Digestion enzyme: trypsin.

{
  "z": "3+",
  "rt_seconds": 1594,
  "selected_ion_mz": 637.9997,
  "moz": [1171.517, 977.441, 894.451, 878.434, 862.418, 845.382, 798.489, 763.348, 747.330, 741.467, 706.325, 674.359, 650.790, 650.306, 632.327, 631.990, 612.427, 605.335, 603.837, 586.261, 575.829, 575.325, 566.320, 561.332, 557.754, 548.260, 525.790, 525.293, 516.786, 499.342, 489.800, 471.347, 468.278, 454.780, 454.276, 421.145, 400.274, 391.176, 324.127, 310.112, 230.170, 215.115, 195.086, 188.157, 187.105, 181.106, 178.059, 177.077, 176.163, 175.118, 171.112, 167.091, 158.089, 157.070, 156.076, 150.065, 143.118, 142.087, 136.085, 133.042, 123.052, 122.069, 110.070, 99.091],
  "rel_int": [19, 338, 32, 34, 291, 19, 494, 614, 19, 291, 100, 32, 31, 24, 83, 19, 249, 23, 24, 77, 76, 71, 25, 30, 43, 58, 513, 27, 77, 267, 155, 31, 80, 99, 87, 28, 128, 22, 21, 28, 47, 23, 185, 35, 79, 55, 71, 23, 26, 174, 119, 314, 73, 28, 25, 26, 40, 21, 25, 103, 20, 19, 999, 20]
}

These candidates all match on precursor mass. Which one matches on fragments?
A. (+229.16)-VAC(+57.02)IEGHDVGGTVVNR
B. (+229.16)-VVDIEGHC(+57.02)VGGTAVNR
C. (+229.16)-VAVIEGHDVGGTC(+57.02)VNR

Option C: (+229.16)-VAVIEGHDVGGTC(+57.02)VNR. Matched fragment ions of the b and y series: 2 for A, 2 for B and 19 for C.

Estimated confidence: almost certain
Annotated peaks:
mz,ion
175.118,y1
548.260,y4
706.325,y6
763.348,y7
862.418,y8
977.441,y9
557.754,y10(2+)
1171.517,y11
586.261,y11(2+)
650.790,y12(2+)
400.274,b2
499.342,b3
612.427,b4
741.467,b5
798.489,b6
468.278,b7(2+)
525.790,b8(2+)
575.325,b9(2+)
603.837,b10(2+)
845.382,y8-NH3
516.786,b8-H2O(2+)
566.320,b9-H2O(2+)
471.347,a3
631.990,precursor-H2O(3+)
632.327,precursor-NH3(3+)
143.118,int(AV-CO)
167.091,int(GH-CO)
171.112,int(AV)
195.086,int(GH)
310.112,int(GHD)
324.127,int(EGH)
110.070,imm(H)
133.042,imm(C(cam))
230.170,cleaved tag
575.829,b9(2+) 13C